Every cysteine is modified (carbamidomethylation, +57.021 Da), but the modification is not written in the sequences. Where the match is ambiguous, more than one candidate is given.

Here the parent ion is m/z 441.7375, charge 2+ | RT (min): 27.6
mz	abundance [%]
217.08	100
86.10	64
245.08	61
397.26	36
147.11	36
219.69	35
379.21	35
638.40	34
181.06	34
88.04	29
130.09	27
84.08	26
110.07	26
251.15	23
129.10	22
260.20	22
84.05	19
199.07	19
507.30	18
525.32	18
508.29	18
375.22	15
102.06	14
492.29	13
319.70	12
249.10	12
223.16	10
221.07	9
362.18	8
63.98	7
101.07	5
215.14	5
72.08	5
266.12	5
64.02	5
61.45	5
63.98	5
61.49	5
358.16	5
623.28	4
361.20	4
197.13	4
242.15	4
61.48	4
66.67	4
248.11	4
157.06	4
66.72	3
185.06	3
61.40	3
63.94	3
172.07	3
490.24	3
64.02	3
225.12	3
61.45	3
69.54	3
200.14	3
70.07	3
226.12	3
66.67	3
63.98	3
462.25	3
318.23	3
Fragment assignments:
mz,ion
147.11,y1 +K
260.20,y2 +I
397.26,y3 +H
525.32,y4 +Q
638.40,y5 +L
319.70,y5++
245.08,b2 +DE
358.16,b3 +L
623.28,b5 +QH
129.10,y1-H2O
130.09,y1-NH3
507.30,y4-H2O
508.29,y4-NH3
375.22,y6-H2O++
88.04,a1
217.08,a2
223.16,HI-CO internal
242.15,LQ internal
251.15,HI internal
266.12,QH internal
379.21,LQH internal
492.29,LQHI internal
84.05,E-H2O immonium
84.08,K-NH3 immonium
86.10,L/I immonium
101.07,Q immonium
102.06,E immonium
110.07,H immonium
Best candidate: DELQHIK (confidence 99%)
Mods: none; Molecular formula: C38H63N11O13; Backbone bonds with an ion: 5 of 6; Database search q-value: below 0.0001; Species: Drosophila melanogaster; Precursor neutral mass: 881.460 Da; Order taken from the database: D1-E2

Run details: Organism(s): Drosophila melanogaster. Conditions of this sample: material: flight muscle. The proteins had been digested by trypsin. Instrument = Q Exactive HF; fragmentation = HCD.